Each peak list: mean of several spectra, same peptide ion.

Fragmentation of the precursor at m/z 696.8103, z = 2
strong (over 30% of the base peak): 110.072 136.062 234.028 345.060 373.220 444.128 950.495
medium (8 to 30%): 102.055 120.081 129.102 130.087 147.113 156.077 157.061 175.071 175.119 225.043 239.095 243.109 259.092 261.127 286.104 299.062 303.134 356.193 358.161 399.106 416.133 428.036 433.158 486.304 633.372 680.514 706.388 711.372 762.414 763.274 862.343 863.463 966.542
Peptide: SSKEVVEEMMSH (confidence 90%)
Modified residues: none
Formula: C56H93N15O22S2
Theoretical neutral mass: 1391.6061 Da
Backbone bonds with an ion: 5 of 11
Residues the ladder does not order: K3-V5, E7-M10
Ion assignments: 156.08 y1 | 243.11 y2 | 763.27 y6 | 862.34 y7 | 175.07 b2 | 157.06 b2-H2O | 102.06 immonium E | 110.07 immonium H

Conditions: The sample material stems from Escherichia coli. Dissociation method: HCD.